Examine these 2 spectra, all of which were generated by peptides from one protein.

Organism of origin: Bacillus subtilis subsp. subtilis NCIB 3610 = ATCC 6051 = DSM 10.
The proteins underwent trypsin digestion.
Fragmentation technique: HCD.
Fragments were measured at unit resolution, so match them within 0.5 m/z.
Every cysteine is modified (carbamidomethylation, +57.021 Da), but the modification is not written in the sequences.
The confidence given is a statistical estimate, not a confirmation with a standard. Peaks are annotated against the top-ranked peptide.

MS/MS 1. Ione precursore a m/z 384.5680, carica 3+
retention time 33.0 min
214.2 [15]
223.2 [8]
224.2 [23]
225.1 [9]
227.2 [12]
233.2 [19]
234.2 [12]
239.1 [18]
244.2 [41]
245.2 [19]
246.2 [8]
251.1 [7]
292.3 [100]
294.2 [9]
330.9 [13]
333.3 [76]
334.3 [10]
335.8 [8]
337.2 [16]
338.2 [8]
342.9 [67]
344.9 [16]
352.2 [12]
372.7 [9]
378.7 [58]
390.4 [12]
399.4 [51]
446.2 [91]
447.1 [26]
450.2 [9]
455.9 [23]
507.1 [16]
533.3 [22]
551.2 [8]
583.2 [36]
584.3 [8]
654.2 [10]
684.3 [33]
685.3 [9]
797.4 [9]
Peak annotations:
* 292.3 = y5++
* 446.2 = y4
* 333.3 = y3
* 342.9 = y6++
* 378.7 = precursor-H2O+++
* 399.4 = y7++
* 583.2 = y5
* 684.3 = y6
* 447.1 = y4 isotope
* 455.9 = y8++
* 337.2 = b3-H2O
* 344.9 = b6-H2O++
* 214.2 = a2
* 685.3 = y6 isotope
* 450.2 = b4-H2O
* 797.4 = y7
* 584.3 = y5 isotope
* 551.2 = b5-H2O
ID: QLILTHISAR
Est. probability: 99%
Competing matches: none

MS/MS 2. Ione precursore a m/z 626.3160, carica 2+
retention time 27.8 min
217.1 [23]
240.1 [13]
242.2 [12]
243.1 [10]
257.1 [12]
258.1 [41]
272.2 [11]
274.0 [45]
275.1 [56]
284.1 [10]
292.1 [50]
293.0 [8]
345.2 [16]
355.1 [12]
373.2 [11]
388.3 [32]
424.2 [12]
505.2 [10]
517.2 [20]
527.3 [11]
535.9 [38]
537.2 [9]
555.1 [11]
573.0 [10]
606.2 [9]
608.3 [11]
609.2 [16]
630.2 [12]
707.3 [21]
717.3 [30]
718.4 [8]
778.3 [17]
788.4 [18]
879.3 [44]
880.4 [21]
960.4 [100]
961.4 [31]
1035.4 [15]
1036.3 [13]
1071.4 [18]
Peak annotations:
* 960.4 = y9
* 275.1 = y2
* 292.1 = b2
* 274.0 = b2-H2O
* 258.1 = y2-NH3
* 535.9 = y10-H2O++
* 388.3 = y3
* 961.4 = y9 isotope
* 717.3 = y6 or b7-H2O
* 517.2 = y4
* 788.4 = y7
* 630.2 = y5
* 257.1 = y2-H2O
ID: YQGDASLELQK
Est. probability: 99%
Competing matches: none

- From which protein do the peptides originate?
  Ribonuclease Z (rnz, P54548).

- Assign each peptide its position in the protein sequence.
  QLILTHISAR (264-273), YQGDASLELQK (274-284).

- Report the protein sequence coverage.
  21 of 307 residues (7%).